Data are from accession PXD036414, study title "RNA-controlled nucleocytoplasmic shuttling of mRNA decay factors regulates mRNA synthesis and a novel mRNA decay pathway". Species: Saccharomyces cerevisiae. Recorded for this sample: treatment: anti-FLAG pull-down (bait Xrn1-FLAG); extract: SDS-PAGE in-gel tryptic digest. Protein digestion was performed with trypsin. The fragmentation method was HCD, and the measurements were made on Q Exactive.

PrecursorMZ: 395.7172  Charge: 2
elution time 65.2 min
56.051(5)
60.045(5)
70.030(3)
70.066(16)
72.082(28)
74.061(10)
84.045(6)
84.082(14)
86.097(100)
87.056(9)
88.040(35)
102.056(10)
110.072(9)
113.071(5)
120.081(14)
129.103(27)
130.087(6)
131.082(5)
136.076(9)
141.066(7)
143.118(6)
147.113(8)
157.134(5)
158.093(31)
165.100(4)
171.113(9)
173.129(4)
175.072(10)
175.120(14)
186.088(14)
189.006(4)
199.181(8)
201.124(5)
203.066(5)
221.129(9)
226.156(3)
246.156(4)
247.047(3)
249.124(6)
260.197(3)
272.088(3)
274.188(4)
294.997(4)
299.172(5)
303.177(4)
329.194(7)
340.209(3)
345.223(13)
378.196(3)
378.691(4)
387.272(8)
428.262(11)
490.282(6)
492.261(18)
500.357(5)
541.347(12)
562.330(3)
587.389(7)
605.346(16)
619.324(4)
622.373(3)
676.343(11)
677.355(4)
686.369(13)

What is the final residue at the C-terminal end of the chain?
That is arginine (R).

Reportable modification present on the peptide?
Yes. What should be reported: oxidation on M4.

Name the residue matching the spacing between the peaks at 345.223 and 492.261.
They sit 147.038 apart, and that matches methionine (M) with oxidation (residue mass 147.035).

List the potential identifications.
NALM(ox)GLR (prob. 0.90)

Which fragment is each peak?
86.097 [imm(L/I)] | 158.093 [a2] | 492.261 [y4] | 605.346 [y5] | 175.120 [y1] | 186.088 [b2] | 345.223 [y3] | 541.347 [y5-CH4SO] | 428.262 [y4-CH4SO] | 87.056 [a1] | 299.172 [b3] | 303.177 [y5^2]

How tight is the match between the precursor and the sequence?
+4.0 ppm, based on a calculated m/z of 395.7156.

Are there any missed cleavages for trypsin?
No missed sites.

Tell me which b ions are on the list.
b2 and b3.